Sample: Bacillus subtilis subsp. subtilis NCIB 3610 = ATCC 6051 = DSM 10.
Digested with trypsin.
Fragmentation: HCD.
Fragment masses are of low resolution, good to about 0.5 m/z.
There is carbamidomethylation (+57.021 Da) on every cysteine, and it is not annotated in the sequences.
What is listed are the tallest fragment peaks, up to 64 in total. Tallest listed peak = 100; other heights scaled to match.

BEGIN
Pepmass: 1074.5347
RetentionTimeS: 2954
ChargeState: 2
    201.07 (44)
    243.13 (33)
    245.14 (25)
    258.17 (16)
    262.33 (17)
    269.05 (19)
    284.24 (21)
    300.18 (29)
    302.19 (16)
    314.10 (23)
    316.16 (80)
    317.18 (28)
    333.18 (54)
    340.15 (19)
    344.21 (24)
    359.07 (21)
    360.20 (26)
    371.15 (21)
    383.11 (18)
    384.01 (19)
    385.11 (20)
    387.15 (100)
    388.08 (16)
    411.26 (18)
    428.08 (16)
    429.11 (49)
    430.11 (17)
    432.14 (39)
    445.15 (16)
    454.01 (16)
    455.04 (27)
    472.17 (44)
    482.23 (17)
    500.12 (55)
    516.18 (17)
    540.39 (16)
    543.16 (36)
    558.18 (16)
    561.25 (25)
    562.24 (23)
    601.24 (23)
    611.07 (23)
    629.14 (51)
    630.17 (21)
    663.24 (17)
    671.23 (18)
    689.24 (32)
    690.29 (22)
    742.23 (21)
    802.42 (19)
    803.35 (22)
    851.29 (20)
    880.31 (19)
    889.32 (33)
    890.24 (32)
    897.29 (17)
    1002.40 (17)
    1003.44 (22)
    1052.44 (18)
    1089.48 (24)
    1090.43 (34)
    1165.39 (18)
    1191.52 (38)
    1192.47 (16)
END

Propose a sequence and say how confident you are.
AEDALEIDTTSLSIQEVADK
Estimated confidence: 0.99

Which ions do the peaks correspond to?
333.18,y3 +ADK
432.14,y4 +V
561.25,y5 +E
689.24,y6 +Q
802.42,y7 +I
889.32,y8 +S
1002.40,y9 +L
1089.48,y10 +S
201.07,b2 +AE
316.16,b3 +D
387.15,b4 +A
500.12,b5 +L
629.14,b6 +E
742.23,b7 +I
543.16,y5-18
671.23,y6-18
359.07,a4
472.17,a5
601.24,a6
388.08,b4 13C
630.17,b6 13C

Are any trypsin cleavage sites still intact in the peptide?
None.